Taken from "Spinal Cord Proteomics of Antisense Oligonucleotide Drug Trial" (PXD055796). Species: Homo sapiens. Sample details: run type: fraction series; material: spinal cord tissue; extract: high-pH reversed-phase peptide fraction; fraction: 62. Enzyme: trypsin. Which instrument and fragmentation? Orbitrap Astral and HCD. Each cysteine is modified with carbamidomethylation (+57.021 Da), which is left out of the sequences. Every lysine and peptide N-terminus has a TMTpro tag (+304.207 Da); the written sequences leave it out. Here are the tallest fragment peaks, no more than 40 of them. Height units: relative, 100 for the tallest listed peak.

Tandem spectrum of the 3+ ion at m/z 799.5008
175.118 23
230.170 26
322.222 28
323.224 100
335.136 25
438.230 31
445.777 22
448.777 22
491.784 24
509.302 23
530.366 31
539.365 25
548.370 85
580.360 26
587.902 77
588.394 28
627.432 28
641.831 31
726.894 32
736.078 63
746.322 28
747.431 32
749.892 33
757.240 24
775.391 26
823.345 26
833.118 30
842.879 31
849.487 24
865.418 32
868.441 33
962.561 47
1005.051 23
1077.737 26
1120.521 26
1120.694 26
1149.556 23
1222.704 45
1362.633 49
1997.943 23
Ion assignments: y2 +PK 548.370 | y4 +PK 1077.737 | y4++ 539.365 | y5++ +P 587.902 | b7 962.561 | b9 +LF 1222.704
Top candidate: LGGPSVFLFPPKPK (toss-up, 50%) / LGGPSVFIFPPKPK (long shot, 10%)
These differ only by I and L, which have the same mass.